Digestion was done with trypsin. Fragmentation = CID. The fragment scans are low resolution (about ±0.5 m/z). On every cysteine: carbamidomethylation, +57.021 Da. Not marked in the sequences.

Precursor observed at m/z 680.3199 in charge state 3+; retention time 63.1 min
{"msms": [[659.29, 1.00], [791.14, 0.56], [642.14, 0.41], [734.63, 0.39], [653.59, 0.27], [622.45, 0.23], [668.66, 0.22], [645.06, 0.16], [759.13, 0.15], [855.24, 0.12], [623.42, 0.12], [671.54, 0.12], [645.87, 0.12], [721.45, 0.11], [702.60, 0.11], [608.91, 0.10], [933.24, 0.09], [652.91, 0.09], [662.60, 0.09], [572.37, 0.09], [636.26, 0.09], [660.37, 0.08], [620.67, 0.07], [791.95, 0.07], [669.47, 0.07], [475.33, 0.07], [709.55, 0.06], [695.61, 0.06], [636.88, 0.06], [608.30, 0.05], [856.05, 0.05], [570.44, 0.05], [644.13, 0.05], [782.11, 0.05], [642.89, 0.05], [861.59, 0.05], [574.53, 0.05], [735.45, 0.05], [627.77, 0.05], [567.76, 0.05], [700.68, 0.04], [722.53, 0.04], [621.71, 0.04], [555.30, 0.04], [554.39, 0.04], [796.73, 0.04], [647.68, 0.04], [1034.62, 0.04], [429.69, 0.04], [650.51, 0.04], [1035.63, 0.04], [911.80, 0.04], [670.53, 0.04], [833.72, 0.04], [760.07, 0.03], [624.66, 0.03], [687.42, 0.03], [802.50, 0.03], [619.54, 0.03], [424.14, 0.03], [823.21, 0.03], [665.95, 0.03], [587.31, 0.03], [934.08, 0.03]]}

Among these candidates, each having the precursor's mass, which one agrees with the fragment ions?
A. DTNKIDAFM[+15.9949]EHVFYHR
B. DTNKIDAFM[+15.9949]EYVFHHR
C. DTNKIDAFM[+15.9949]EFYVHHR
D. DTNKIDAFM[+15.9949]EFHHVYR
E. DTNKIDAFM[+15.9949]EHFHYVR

A. Matching b and y ions: 13 for A, 11 for B, 9 for C, 10 for D and 11 for E.

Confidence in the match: confident
Annotated peaks:
791.14: y12(2+)
734.63: y11(2+)
622.45: y4
855.24: y13(2+)
623.42: y4 isotope
721.45: y5
933.24: b15(2+)
572.37: b5
475.33: y3
722.53: y5 isotope
554.39: b5-H2O
687.42: b6